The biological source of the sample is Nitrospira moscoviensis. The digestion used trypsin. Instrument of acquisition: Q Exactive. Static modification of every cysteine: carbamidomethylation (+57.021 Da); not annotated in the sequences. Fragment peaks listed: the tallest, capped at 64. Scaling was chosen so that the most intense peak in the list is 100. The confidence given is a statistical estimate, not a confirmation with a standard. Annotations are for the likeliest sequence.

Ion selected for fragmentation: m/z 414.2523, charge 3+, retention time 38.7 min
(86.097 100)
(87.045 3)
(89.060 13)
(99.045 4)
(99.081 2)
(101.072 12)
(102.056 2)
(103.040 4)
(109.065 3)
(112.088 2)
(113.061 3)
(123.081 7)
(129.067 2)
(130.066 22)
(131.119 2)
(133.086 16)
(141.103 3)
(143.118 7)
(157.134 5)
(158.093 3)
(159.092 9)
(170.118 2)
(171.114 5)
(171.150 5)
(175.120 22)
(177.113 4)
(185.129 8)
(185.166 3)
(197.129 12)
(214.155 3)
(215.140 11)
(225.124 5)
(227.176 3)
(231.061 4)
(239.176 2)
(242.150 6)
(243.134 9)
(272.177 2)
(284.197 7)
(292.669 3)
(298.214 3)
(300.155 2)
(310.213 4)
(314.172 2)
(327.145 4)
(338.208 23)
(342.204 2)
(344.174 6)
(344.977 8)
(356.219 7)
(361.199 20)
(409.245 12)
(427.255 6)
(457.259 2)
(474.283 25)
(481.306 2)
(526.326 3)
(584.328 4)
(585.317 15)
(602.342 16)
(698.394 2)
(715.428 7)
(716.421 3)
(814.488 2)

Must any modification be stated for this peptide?
No, none to report.

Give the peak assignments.
y1 (175.12), y2 (361.20), y3 (474.28), y4 (602.34), y5 (715.43), y6 (814.49), b2 (243.13), b3 (356.22), b4 (427.26), b5 (526.33), y1-NH3 (158.09), y2-NH3 (344.17), y3-NH3 (457.26), y4-H2O (584.33), y4-NH3 (585.32), y5-NH3 (698.39), b2-H2O (225.12), b3-H2O (338.21), b4-H2O (409.25), a1 (102.06), a2 (215.14), internal AV-CO (143.12), internal LA-CO (157.13), internal AV (171.11), internal LA (185.13), internal LQ-CO (214.16), internal LL (227.18), internal LQ (242.15), internal LAV (284.20), internal LLA (298.21), immonium L/I (86.10), immonium Q (101.07), immonium R-NH3 (112.09), immonium W (159.09)

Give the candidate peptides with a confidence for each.
ELLAVLQLWR - 0.99

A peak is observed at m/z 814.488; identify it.
m/z 814.488 is due to y6, that is, the last 6 residues (VLQLWR), charge 1+.

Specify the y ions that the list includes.
y1, y2, y3, y4, y5 and y6.

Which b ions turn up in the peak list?
b2, b3, b4 and b5.